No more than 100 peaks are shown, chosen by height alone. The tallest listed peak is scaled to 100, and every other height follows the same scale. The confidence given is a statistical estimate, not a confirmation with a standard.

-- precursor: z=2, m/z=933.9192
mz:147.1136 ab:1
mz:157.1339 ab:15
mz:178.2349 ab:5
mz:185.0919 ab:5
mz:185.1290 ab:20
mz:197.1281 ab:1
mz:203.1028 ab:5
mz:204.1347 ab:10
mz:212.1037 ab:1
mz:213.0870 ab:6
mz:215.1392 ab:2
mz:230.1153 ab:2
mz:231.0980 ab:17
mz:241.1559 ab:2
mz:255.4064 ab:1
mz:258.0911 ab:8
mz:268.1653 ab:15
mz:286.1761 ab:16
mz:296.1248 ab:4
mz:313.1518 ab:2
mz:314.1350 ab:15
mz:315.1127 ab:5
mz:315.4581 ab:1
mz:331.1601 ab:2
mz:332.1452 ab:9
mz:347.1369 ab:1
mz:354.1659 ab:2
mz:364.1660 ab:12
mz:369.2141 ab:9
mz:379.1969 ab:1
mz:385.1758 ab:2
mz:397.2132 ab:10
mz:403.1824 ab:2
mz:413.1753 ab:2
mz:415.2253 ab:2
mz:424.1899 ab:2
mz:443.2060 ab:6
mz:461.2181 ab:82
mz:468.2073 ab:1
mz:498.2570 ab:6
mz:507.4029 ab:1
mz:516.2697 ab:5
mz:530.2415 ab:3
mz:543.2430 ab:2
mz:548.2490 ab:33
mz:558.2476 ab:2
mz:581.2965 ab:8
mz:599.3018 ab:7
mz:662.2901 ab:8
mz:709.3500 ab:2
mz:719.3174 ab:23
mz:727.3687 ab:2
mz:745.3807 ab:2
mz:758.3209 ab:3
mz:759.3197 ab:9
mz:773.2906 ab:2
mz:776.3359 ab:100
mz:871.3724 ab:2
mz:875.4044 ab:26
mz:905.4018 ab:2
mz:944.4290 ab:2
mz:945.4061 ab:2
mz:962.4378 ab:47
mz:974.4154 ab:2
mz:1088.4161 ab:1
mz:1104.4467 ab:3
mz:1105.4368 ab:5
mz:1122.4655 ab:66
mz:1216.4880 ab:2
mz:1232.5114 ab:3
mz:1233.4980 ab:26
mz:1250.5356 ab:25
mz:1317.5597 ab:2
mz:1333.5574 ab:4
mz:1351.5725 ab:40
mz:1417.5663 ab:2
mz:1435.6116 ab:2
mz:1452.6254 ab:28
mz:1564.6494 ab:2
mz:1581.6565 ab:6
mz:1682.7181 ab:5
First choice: ALTETTQC(cam)SVGGNSPC(cam)GK [confident, 99%]
Chemical formula: C73H123N23O30S2
Theoretical neutral mass: 1865.8248 Da
Cleavages seen: 16 of 17
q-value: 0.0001
Precursor neutral mass: 1865.824 Da
Stretches of unproven order: A1-L2
Peaks accounted for: y1 = 147.11, y2 = 204.13, y3 = 364.17, y4 = 461.22, y5 = 548.25, y6 = 662.29, y7 = 719.32, y8 = 776.34, y9 = 875.40, y10 = 962.44, y11 = 1122.47, y12 = 1250.54, y13 = 1351.57, y14 = 1452.63, y15 = 1581.66, y16 = 1682.72, b2 = 185.13, b3 = 286.18, b4 = 415.23, b5 = 516.27, b7 = 745.38, b8 = 905.40, y3-NH3 = 347.14, y4-H2O = 443.21, y5-H2O = 530.24, y8-H2O = 758.32, y8-NH3 = 759.32, y10-H2O = 944.43, y10-NH3 = 945.41, y11-H2O = 1104.45, y11-NH3 = 1105.44, y12-H2O = 1232.51, y12-NH3 = 1233.50, y13-H2O = 1333.56, y14-NH3 = 1435.61, y15-NH3 = 1564.65, b3-H2O = 268.17, b4-H2O = 397.21, b5-H2O = 498.26, b6-H2O = 599.30, b7-H2O = 727.37, b9-H2O = 974.42, a2 = 157.13, internal SP = 185.09, internal LT-H2O = 197.13, internal TT = 203.10, internal TQ-H2O = 212.10, internal TE-H2O = 213.09, internal LT = 215.14, internal TQ = 230.12, internal TE = 231.10, internal PC(cam) = 258.09, internal TTQ-H2O = 313.15, internal TET-H2O = 314.14, internal PC(cam)G = 315.11, internal TTQ = 331.16, internal TET = 332.15

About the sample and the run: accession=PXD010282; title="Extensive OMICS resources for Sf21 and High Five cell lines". Species in the dataset: Spodoptera frugiperda and Trichoplusia ni. Sample conditions: strain: High Five; material: cells; extract: tryptic peptides, high pH reversed-phase prefractionated; method: MaxQuant Andromeda peak list, HCD FTMS. The proteins were cleaved with trypsin. Processing: isotope clusters collapsed and converted to charge 1; other peaks left as measured.